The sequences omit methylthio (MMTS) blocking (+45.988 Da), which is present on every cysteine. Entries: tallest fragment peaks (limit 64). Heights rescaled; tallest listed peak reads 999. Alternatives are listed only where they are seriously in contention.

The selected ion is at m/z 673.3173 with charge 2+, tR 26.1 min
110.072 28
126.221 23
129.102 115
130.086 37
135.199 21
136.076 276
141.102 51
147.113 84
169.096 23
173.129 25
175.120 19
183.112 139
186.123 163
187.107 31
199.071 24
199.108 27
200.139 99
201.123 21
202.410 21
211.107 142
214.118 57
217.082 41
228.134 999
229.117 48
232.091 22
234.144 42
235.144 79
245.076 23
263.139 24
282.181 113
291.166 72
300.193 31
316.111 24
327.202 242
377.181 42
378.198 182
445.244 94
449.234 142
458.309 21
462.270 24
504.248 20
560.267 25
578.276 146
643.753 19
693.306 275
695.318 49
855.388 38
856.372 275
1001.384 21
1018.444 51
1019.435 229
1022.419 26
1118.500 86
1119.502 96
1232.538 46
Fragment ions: y1-H2O (129.10) | y1-NH3 (130.09) | Imm-Y (136.08) | y1 (147.11) | int. NV-CO (186.12) | a2 (200.14) | b2-NH3 (211.11) | int. NV (214.12) | int. N[Deamidated]E-CO (217.08) | b2 (228.13) | int. SGS (232.09) | y2 (234.14) | int. VY-CO (235.14) | int. N[Deamidated]E (245.08) | int. VY (263.14) | y3 (291.17) | int. N[Deamidated]EA (316.11) | b3 (327.20) | int. NVY (377.18) | y4 (378.20) | y5 (449.23) | y6-H2O (560.27) | y6 (578.28) | y7 (693.31) | y8 (856.37) | y9 (1019.44) | y10 (1118.50) | y10 M+1 (1119.50) | y11 (1232.54)
Proposed sequence: INVYYN[Deamidated]EASGSK, very strong, 99%
Mods: deamidation on N6
Monoisotopic mass: 1344.6198 Da
Explained intensity: 80%
Cleavages seen: 11 of 11
Residues the ladder does not order: none

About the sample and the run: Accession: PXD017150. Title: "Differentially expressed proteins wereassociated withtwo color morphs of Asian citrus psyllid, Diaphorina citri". The sample material stems from Diaphorina citri. Whole psyllids cryoground, TCA/acetone precipitation, urea/TEAB resuspension, DTT reduction, MMTS alkylation, trypsin digestion, MCX SPE cleanup; LC-MS/MS on a Q Exactive. Digestion protease: trypsin. These spectra were measured on Q Exactive.